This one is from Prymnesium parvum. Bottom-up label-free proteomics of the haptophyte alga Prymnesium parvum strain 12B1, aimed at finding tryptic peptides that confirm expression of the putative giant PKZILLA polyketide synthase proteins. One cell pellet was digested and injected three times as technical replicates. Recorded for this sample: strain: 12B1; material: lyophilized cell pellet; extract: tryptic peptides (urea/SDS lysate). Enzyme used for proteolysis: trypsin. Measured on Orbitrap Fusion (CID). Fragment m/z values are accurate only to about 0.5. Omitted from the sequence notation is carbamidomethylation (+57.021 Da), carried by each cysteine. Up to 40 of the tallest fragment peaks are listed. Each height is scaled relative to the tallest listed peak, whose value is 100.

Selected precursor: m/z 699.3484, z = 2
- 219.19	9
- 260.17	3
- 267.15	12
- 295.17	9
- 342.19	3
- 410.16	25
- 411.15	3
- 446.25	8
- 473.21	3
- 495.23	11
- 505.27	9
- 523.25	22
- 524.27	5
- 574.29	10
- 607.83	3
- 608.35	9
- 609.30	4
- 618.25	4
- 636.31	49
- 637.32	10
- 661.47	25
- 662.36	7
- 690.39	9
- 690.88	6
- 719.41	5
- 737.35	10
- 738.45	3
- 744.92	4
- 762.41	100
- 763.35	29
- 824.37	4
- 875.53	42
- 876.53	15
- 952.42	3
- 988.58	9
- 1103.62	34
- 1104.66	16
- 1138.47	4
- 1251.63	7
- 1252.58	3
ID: YMDLITSQDALK
Assignment confidence: 99%
PTMs: none | Formula: C61H100N14O21S | Precursor mass error: -6.1 ppm | Intensity explained: 94% | Cleavages seen: 9 of 11 | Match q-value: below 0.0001 | From protein: Beta-adaptin appendage C-terminal subdomain domain-containing protein (AB1Y20_007749, A0AB34IUV0) | Species: Prymnesium parvum | Order taken from the database: Y1-M2, D9-A10
Ions assigned:
260.17	y2
446.25	y4
574.29	y5
661.47	y6
762.41	y7
875.53	y8
988.58	y9
1103.62	y10
295.17	b2
410.16	b3
523.25	b4
636.31	b5
737.35	b6
824.37	b7
952.42	b8
1138.47	b10
1251.63	b11
505.27	b4-18
618.25	b5-18
719.41	b6-18
267.15	a2
495.23	a4
608.35	a5
690.39	precursor-18^2
411.15	b3 M+1
524.27	b4 M+1
637.32	b5 M+1
662.36	y6 M+1
738.45	b6 M+1
763.35	y7 M+1
876.53	y8 M+1
1104.66	y10 M+1
1252.58	b11 M+1